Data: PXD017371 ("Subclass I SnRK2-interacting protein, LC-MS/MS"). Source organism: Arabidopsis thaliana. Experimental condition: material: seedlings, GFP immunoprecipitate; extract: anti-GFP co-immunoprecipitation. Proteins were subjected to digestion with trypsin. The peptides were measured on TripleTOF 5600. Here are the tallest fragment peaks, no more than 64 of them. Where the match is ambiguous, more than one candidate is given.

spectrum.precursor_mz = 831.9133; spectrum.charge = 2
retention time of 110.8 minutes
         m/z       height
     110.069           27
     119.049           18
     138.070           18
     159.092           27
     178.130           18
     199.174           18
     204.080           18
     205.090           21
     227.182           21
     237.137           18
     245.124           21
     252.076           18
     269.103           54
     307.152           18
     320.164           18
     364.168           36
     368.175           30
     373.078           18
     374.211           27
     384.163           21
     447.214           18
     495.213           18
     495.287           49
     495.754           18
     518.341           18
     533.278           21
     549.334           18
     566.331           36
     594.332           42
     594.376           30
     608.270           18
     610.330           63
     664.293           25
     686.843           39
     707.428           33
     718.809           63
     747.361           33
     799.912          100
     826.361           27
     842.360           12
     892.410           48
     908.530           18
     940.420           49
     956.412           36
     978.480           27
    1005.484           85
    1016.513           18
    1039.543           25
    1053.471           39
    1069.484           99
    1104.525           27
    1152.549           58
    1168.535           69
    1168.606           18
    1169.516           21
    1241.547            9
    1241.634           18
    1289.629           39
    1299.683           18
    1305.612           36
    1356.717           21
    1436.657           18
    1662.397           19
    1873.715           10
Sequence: LIM[Oxidation]HVINSMLMGC[Carbamidomethyl]K (prob. 45%) or LIMHVINSM[Oxidation]LMGC[Carbamidomethyl]K (prob. 35%) or LIMHVINSMLM[Oxidation]GC[Carbamidomethyl]K (prob. 15%)
The doubt is over which residue is modified.
Precursor neutral mass: 1661.812 Da
Annotation under the best match: 110.07 (imm(H)), 364.17 (y3), 374.21 (b3), 495.21 (y4), 610.33 (b5), 799.91 (precursor-CH4SO++), 826.36 (y7), 940.42 (y8), 1053.47 (y9), 1152.55 (y10), 1168.61 (b10), 1289.63 (y11), 1299.68 (b11), 1436.66 (y12)